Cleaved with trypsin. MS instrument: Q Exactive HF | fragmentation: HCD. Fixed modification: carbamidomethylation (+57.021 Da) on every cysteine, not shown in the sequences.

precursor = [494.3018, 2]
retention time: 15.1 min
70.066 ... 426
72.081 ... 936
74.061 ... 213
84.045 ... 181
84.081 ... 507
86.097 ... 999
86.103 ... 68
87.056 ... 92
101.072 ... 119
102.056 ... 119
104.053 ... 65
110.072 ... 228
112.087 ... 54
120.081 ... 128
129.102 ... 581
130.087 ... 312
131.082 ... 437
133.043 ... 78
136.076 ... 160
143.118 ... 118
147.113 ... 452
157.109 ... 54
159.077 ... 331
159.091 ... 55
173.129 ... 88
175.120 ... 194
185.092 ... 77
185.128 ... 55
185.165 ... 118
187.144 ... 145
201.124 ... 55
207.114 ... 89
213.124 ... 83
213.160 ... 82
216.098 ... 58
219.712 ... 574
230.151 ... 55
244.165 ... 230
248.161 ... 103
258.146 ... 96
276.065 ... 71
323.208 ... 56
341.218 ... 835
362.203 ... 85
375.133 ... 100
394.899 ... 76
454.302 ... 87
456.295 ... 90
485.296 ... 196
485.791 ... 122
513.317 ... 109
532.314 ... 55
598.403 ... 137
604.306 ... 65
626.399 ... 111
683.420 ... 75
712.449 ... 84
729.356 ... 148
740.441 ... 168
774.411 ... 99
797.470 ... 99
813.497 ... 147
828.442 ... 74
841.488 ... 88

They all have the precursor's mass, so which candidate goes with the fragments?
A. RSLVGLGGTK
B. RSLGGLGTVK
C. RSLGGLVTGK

A
Matched fragment ions of the b and y series: 10 for A, 2 for B and 3 for C.

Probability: 99%
Peaks accounted for: 72.081 (Imm-V), 74.061 (Imm-T), 84.081 (Imm-K-NH3), 86.097 (Imm-L/I), 112.087 (Imm-R-NH3), 129.102 (y1-H2O), 130.087 (y1-NH3), 147.113 (y1), 216.098 (internal GGT), 230.151 (y2-H2O), 248.161 (y2), 258.146 (y6-NH3++), 362.203 (y4), 456.295 (b4), 485.296 (parent-H2O++), 485.791 (parent-NH3++), 513.317 (b5), 532.314 (y6), 598.403 (a6), 626.399 (b6), 683.420 (b7), 712.449 (a8), 740.441 (b8), 813.497 (a9), 841.488 (b9)